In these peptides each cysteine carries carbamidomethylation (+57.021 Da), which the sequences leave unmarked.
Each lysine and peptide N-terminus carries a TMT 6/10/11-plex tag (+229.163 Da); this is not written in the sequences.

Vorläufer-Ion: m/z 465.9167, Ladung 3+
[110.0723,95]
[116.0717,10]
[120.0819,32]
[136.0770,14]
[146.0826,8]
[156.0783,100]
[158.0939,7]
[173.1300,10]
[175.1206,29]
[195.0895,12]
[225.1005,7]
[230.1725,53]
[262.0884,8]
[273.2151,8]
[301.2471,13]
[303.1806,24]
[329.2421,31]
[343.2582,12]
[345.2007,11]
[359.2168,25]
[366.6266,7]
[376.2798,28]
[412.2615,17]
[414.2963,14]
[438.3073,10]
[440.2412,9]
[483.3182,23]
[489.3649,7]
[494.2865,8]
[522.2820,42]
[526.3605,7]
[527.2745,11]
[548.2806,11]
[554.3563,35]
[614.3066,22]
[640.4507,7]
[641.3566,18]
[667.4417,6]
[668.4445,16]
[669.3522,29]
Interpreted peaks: imm. H (110.07), imm. F (120.08), imm. Y (136.08), y1-NH3 (158.09), y1 (175.12), internal HG (195.09), internal SH (225.10), cleaved tag (230.17), y3 (303.18), b1 (359.22), y4 (440.24), a2 (494.29), b2 (522.28), y5 (527.27), y6 (614.31), a3 (641.36), b3 (669.35)
Ranked matches:
  EYFISSHGAR	high, 99%
Theoretical neutral mass: 1394.7146 Da; Precursor error: +9.8 ppm; Bonds covered: 8 of 9; Source protein: DNA-directed RNA polymerase subunit beta' (rpoC, Q250N9); Species: Desulfitobacterium hafniense; Specificity: one end was not made by the enzyme; Residues the ladder does not order: G8-A9

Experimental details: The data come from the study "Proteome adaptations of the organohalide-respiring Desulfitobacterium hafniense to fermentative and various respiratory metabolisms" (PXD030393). The sample was obtained from Desulfitobacterium hafniense DCB-2. Experimental condition: strain: DCB-2; material: cells; extract: OFF-Gel peptide fraction; fraction: 10. The digest was prepared with trypsin. Spectra were acquired by HCD fragmentation; the instrument was Orbitrap Fusion Lumos.